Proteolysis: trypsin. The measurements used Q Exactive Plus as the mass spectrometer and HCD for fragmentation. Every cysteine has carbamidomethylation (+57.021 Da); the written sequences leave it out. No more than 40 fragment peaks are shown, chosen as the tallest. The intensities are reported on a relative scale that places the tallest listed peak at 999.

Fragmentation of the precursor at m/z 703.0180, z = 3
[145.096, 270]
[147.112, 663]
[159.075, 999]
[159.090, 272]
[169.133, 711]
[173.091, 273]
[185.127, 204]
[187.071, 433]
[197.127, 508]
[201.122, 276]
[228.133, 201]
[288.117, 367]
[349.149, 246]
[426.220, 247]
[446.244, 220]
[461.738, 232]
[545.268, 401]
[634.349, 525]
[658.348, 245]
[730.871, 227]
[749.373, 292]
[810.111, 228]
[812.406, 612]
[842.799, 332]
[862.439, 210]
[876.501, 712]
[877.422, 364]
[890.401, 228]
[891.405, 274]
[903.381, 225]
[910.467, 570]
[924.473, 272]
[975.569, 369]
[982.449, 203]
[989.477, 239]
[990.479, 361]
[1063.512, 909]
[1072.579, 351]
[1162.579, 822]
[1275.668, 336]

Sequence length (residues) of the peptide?
Residues: 18.

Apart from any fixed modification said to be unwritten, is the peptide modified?
Yes - deamidation on Q17.

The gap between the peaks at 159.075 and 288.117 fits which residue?
The interval measures 129.042 and matches glutamate (E), residue mass 129.043.

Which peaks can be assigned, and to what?
  147.11 y1+ +K
  634.35 y5+
  749.37 y6+ +D
  1063.51 y8+ +WQ
  1162.58 y9+ +V
  1275.67 y10+ +I
  730.87 y12++ +NA
  812.41 y13++ +Y
  910.47 y15++ +PV
  159.08 b2+ +TG
  288.12 b3+ +E
  169.13 internal PV-CO
  185.13 internal AI
  187.07 internal GE
  197.13 internal PV
  349.15 internal YNA
  545.27 internal PVYNA
  658.35 internal PVYNAI
  159.09 Imm-W

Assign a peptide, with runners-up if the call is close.
TGEPVYNAIVWQDTRTQ(deam)K [95%]

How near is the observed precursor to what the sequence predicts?
The m/z should be 703.0200 in theory, so the error is -2.9 ppm.